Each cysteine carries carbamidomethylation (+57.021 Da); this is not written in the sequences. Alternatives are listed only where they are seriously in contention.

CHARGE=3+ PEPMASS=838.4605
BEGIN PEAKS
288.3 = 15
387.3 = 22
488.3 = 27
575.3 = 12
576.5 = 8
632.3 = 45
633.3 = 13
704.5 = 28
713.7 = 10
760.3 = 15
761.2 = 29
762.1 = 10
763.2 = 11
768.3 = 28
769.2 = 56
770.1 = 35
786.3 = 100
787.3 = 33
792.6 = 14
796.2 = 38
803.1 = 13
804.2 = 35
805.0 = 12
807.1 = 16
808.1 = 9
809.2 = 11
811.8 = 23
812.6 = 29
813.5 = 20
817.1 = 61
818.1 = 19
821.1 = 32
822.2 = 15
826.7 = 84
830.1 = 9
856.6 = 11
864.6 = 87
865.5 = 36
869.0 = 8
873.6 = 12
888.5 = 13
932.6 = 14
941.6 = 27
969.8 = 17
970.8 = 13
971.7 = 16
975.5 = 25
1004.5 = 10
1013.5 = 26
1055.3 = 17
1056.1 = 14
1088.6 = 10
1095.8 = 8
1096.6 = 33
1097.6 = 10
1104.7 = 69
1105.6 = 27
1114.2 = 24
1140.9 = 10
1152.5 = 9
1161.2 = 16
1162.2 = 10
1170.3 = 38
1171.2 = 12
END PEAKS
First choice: IDQNTTISPQLTLLSQQGSTVLR
Confidence: confident, 99%
PTMs: none
Formula: C107H185N31O38
Share of listed intensity explained: 44%
Backbone bonds with an ion: 13 of 22
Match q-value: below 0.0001
Stretches of unproven order: I1-T5, T6-I7, P9-L13
Fragment annotation:
y2 288.3
y3 387.3
y4 488.3
y5 575.3
y6 632.3
y7 760.3
y8 888.5
y9 975.5
y10 1088.6
y15(2+) 821.1
y16(2+) 864.6
y18(2+) 971.7
b7 786.3
b8 873.6
b13(2+) 713.7
b17(2+) 941.6
b22(2+) 1170.3
b7-H2O 768.3
b13-H2O(2+) 704.5
b17-H2O(2+) 932.6
b21-H2O(2+) 1104.7
y6 M+1 633.3
b7 M+1 787.3

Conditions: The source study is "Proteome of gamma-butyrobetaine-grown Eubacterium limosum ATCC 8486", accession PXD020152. Sample: Eubacterium limosum. Conditions of this sample: strain: ATCC 8486; genome: CP019962.1; material: cells; treatment: gamma-butyrobetaine as growth substrate; dose: 50 mM; medium: defined anaerobic low salt medium. The peptides result from digestion with trypsin. The instrument was Orbitrap Fusion. Fragment tolerance: 0.5 m/z.